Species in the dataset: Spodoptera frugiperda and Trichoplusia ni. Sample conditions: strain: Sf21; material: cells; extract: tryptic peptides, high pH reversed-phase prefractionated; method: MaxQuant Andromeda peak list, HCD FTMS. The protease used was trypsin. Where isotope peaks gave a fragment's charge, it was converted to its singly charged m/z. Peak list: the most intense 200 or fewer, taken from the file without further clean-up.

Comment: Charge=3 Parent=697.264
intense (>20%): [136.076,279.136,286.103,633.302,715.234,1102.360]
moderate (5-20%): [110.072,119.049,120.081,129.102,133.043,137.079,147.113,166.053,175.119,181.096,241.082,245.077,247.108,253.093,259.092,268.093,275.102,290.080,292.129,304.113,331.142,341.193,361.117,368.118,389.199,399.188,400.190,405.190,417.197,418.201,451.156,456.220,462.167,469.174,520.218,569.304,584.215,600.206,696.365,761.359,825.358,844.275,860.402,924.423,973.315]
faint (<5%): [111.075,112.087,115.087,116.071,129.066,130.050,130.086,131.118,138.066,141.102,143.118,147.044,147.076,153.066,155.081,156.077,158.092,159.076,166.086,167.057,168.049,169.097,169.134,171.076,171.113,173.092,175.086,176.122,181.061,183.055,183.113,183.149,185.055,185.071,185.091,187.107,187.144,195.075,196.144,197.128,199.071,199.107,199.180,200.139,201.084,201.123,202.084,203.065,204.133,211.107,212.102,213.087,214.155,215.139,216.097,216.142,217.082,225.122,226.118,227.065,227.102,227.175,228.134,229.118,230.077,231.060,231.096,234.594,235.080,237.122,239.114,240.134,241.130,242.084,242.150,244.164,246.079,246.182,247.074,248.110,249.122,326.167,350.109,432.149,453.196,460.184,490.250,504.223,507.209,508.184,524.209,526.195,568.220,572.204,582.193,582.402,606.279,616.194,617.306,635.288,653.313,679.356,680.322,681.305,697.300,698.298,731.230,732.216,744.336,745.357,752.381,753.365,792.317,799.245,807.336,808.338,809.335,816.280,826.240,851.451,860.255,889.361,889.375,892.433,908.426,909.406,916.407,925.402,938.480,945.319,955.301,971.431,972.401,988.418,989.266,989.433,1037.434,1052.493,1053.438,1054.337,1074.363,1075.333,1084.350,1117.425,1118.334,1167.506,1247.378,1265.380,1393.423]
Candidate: HDDTMDEEEYQLDM(ox)M(ox)R (99%)
Modified residues: oxidation on M14 and oxidation on M15 | Calculated monoisotopic mass: 2088.7711 Da | Share of listed intensity explained: 39% | Order taken from the database: H1-D2, T4-M5, Q11-L12, D13-M15
Identified fragments:
Imm-H: 110.072
Imm-H isotope: 111.075
Imm-R-NH3: 112.087
Imm-Y: 136.076
Imm-Y isotope: 137.079
y2-NH3^2: 153.066
y1-NH3: 158.092
y1: 175.119
y1 isotope: 176.122
b2-H2O: 235.080
b2: 253.093
b3-H2O: 350.109
b3: 368.118
y3-CH4SO: 405.190
b4-H2O: 451.156
y4-CH4SO: 520.218
b5-H2O: 582.193
y4: 584.215
b5: 600.206
y5-CH4SO: 633.302
b6: 715.234
y6-CH4SO: 761.359
a7: 816.280
y6: 825.358
b7: 844.275
y7-CH4SO: 924.423
a8: 945.319
b8-H2O: 955.301
b8: 973.315
y7: 988.418
a9: 1074.363
b9-H2O: 1084.350
b9: 1102.360